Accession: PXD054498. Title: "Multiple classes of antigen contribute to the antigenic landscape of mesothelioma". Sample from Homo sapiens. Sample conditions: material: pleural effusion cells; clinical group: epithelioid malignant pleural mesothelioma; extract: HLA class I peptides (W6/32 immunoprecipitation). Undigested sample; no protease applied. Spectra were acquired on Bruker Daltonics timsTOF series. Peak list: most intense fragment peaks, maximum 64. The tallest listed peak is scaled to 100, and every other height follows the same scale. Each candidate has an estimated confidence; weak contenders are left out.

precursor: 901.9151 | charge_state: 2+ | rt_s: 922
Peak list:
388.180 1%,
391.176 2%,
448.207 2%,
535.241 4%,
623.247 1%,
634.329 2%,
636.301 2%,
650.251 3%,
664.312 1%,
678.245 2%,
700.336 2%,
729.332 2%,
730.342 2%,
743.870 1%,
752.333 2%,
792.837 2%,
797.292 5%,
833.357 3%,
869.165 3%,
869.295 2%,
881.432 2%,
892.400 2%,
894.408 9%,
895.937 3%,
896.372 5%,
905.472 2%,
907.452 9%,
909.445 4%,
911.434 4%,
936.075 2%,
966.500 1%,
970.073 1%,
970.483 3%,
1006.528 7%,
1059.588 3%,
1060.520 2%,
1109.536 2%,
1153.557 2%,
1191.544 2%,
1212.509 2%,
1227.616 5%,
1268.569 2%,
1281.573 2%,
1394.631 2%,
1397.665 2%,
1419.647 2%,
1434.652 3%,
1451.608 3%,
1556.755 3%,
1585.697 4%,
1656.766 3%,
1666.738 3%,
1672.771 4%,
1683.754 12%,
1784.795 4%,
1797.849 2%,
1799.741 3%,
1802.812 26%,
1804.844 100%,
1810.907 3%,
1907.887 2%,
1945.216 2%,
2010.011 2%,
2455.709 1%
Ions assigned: [(391.176, "y4"), (448.207, "y5 +G"), (650.251, "y7 +DS"), (797.292, "y8 +M[Oxidation]"), (896.372, "y9 +V"), (535.241, "b5"), (636.301, "b6 +T"), (907.452, "b9 +TGI"), (1006.528, "b10 +V"), (1153.557, "b11 +M[Oxidation]"), (1268.569, "b12 +D"), (792.837, "b16++"), (1683.754, "b17 +V"), (1394.631, "b14-H2O"), (1666.738, "b17-NH3"), (833.357, "b17-H2O++"), (1802.812, "parent")]
Hits:
1. YASGRTTGIVM[Oxidation]DSGDGVT: firm
Mods: oxidation on M11 | Monoisotopic mass: 1801.8152 Da | Precursor error: +0.2 ppm | Neutral mass: 1801.816 Da | Residues the ladder does not order: Y1-R5, T7-I9, D15-G16